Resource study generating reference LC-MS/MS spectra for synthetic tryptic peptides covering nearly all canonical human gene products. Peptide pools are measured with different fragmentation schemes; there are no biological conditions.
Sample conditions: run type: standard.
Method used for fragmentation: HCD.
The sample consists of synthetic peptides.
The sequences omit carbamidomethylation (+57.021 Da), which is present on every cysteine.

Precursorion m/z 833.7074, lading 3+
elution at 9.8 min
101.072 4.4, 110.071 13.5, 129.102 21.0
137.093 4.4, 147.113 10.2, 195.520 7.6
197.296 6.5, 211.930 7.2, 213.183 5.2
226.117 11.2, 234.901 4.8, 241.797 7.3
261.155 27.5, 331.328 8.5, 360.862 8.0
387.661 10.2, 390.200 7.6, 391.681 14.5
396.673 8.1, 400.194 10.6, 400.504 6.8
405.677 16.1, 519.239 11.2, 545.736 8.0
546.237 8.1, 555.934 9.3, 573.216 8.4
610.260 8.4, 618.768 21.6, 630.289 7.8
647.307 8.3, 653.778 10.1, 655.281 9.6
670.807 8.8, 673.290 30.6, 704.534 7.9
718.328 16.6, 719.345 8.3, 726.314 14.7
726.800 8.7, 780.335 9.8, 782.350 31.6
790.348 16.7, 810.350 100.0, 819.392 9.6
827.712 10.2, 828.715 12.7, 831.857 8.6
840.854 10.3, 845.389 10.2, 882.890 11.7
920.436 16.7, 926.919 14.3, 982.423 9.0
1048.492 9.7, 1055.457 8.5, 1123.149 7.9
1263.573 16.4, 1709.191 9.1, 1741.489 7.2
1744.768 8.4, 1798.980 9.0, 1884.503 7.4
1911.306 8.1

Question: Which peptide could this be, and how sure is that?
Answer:
  RNEEGSHPSNQSQQTTAQEENK	99%

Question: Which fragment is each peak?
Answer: 147.113 (y1); 261.155 (y2); 390.200 (y3); 519.239 (y4); 647.307 (y5); 718.328 (y6); 819.392 (y7); 920.436 (y8); 1048.492 (y9); 1263.573 (y11); 845.389 (y15++); 400.194 (b3); 673.290 (b6); 810.350 (b7); 405.677 (b7++); 618.768 (b11++); 726.314 (b13++); 790.348 (b14++); 840.854 (b15++); 926.919 (b17++); 1055.457 (b19++); 129.102 (y1-H2O); 655.281 (b6-H2O); 396.673 (b7-H2O++); 545.736 (b10-H2O++); 546.237 (b10-NH3++); 610.260 (b11-NH3++); 653.778 (b12-NH3++); 831.857 (b15-H2O++); 882.890 (b16-NH3++); 982.423 (b18-NH3++); 782.350 (a7); 827.712 (p-H2O+++); 101.072 (Q immonium); 110.071 (H immonium)

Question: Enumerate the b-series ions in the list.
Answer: b3, b6, b7, b11, b13, b14, b15, b17 and b19.

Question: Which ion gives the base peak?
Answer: Ion b7 is the peak at m/z 810.350: the first 7 residues (RNEEGSH), charge 1+.